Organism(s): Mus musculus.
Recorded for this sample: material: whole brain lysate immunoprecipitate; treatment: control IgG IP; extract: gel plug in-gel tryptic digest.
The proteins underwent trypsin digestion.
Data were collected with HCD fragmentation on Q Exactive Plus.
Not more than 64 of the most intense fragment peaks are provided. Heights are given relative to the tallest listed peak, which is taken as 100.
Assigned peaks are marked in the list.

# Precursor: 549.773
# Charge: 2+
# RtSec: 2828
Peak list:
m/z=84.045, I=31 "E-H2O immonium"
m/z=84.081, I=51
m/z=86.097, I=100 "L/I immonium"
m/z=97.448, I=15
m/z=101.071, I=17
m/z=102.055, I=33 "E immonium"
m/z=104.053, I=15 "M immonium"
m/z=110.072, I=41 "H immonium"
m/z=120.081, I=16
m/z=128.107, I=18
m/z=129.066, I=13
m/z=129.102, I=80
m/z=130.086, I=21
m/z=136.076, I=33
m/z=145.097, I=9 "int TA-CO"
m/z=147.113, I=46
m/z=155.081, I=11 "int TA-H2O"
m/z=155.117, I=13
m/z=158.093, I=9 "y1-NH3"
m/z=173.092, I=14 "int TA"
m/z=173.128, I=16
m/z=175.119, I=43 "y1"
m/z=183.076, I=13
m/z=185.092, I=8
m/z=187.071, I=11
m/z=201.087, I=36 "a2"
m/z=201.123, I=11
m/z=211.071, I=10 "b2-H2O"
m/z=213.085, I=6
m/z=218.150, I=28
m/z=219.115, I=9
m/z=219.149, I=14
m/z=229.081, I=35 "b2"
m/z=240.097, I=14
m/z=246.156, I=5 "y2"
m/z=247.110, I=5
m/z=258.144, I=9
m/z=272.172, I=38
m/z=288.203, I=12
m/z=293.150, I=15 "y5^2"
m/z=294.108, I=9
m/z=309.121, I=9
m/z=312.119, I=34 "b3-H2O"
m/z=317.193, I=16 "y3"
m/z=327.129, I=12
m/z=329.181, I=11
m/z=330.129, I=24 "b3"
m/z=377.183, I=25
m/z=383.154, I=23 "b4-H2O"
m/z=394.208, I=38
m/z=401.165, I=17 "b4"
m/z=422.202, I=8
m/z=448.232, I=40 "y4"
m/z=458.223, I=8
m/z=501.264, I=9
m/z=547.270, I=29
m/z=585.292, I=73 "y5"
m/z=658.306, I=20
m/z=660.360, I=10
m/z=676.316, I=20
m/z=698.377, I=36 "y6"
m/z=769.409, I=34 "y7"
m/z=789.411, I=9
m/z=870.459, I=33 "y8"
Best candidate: [+42.0106]-GETALHMAAR - fairly high
Monoisotopic mass: 1097.5288 Da | Cleavages seen: 8 of 9 | Precursor neutral mass: 1097.531 Da